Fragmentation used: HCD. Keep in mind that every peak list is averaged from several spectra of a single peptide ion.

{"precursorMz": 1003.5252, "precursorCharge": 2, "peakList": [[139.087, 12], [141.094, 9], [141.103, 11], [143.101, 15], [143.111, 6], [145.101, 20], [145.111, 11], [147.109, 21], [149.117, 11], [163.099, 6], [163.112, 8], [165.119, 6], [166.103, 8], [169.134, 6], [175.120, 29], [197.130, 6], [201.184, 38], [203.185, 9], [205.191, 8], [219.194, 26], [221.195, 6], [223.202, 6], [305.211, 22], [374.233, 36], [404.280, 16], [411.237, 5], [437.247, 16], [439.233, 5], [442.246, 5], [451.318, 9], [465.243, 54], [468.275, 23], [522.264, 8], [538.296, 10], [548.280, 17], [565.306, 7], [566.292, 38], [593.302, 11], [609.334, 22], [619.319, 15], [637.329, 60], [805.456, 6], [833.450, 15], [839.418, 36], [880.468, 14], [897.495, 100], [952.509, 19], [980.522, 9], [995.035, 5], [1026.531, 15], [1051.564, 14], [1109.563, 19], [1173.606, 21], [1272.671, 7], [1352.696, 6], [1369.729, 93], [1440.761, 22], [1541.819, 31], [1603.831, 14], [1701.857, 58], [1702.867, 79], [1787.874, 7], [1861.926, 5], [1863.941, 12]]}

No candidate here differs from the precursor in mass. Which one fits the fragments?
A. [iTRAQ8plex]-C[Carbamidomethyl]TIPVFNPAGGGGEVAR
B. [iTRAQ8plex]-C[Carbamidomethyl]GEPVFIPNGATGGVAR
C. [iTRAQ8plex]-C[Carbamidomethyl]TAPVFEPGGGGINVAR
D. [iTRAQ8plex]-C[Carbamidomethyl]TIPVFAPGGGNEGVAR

Choice C, [iTRAQ8plex]-C[Carbamidomethyl]TAPVFEPGGGGINVAR. Matched b and y ions by option: 5 for A, 4 for B, 14 for C and 5 for D.

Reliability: 0.99
What each peak is: 175.120 y1 +R | 897.495 y10 | 1026.531 y11 +E | 1173.606 y12 +F | 1272.671 y13 +V | 1369.729 y14 +P | 1440.761 y15 +A | 1541.819 y16 +T | 465.243 b1 +[iTRAQ8plex]-C[Carbamidomethyl] | 566.292 b2 +T | 637.329 b3 +A | 833.450 b5 +PV | 980.522 b6 +F | 1109.563 b7 +E | 442.246 y4-NH3 | 880.468 y10-NH3 | 1352.696 y14-NH3 | 548.280 b2-H2O | 619.319 b3-H2O | 437.247 a1 | 538.296 a2 | 609.334 a3 | 805.456 a5 | 169.134 int(PV-CO) | 197.130 int(PV) | 439.233 int(PGGGGI) | 305.211 whole tag